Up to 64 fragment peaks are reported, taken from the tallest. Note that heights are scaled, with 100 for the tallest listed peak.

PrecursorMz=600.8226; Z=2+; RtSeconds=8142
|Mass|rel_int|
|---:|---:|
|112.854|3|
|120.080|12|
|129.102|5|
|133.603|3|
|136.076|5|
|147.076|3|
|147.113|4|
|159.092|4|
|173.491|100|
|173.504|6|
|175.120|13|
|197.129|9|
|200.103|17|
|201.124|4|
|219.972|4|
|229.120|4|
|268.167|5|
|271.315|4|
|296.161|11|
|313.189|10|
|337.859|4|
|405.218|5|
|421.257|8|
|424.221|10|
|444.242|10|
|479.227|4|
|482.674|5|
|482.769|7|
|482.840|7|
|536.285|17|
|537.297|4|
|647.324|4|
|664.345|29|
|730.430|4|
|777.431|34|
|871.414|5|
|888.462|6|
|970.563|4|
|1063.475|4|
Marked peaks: 120.080 imm F, 175.120 y1, 197.129 a2, 200.103 internal AQ, 268.167 a3, 296.161 b3, 313.189 internal IAQ, 421.257 y3, 424.221 b4, 444.242 y7-H2O 2+, 536.285 y4, 664.345 y5, 777.431 y6, 888.462 y7-NH3
Peptide call: [Gln->pyro-Glu]-QIAQLQDFVR 99%
Modifications: cyclisation to pyroglutamate on the N-terminus
Formula: C54H85N15O16
Monoisotopic mass: 1199.6299 Da
Mass error: +0.6 ppm
Matched intensity: 48%
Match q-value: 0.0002
From protein: Syntaxin-5 (STX5, Q13190)
Position in protein: 149-158
Species: Homo sapiens
Residues whose order the peaks leave open: Q1-A3, F8-V9

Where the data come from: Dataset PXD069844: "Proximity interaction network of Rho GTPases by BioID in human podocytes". The material is from Homo sapiens. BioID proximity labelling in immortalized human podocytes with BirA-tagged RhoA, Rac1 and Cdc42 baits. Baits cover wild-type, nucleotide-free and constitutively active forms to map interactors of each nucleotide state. Experimental condition: material: immortalized podocytes, streptavidin pulldown; treatment: BioID bait Rac1; genotype: nucleotide-free mutant. The proteins underwent trypsin digestion. Instrument | Orbitrap Fusion.